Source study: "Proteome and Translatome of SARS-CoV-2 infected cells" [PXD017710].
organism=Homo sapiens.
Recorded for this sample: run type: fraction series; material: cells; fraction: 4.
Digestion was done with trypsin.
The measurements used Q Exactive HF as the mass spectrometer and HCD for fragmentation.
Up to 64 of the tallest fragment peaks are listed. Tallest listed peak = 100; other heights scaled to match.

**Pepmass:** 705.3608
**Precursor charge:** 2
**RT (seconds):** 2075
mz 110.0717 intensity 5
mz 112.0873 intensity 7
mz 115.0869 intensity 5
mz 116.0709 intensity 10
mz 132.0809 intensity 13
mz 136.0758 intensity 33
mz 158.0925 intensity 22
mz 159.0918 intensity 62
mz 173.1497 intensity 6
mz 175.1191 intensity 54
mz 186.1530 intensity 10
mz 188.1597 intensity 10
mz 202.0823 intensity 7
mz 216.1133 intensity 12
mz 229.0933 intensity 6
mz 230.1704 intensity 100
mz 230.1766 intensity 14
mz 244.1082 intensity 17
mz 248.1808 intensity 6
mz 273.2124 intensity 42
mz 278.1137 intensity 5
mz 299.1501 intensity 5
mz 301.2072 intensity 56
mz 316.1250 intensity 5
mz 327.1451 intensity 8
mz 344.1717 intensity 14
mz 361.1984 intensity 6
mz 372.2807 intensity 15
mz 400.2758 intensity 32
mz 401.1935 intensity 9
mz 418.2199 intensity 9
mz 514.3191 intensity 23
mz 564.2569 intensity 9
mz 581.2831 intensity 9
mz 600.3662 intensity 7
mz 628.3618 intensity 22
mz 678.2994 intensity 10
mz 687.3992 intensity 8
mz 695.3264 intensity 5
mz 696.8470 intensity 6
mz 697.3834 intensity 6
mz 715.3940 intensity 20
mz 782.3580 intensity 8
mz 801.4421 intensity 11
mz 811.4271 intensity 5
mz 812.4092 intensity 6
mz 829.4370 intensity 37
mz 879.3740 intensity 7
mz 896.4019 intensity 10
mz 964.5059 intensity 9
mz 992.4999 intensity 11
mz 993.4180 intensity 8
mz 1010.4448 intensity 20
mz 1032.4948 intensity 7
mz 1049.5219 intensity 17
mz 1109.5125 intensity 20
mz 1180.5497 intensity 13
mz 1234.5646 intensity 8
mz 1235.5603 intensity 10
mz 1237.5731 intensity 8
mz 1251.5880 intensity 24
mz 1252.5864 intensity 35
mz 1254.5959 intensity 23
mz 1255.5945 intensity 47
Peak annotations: 175.1191 y1 +R, 361.1984 y2 +W, 418.2199 y3 +G, 581.2831 y4 +Y, 695.3264 y5 +N, 782.3580 y6 +S, 896.4019 y7 +N, 1010.4448 y8 +N, 1109.5125 y9 +V, 301.2072 b1 +(tmt)-A, 400.2758 b2 +V, 514.3191 b3 +N, 628.3618 b4 +N, 715.3940 b5 +S, 829.4370 b6 +N, 992.4999 b7 +Y, 1049.5219 b8 +G, 158.0925 y1-NH3, 344.1717 y2-NH3, 401.1935 y3-NH3, 564.2569 y4-NH3, 678.2994 y5-NH3, 879.3740 y7-NH3, 993.4180 y8-NH3, 697.3834 b5-H2O, 811.4271 b6-H2O, 812.4092 b6-NH3, 1032.4948 b8-NH3, 273.2124 a1, 372.2807 a2, 600.3662 a4, 687.3992 a5, 801.4421 a6, 964.5059 a7, 696.8470 precursor-NH3 2+, 202.0823 internal NS, 216.1133 internal GW-CO, 229.0933 internal NN, 244.1082 internal GW, 278.1137 internal NY, 316.1250 internal NNS, 112.0873 imm. R-NH3, 136.0758 imm. Y, 159.0918 imm. W, 230.1704 tag ion
Sequence: (tmt)-AVNNSNYGWR - 0.99
Formula: C59[13C]4H93N18[15N]O18
Calculated monoisotopic mass: 1408.7051 Da
Precursor mass error: +1.4 ppm
Cleavages seen: 9 of 9
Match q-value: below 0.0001
Measured neutral mass: 1408.707 Da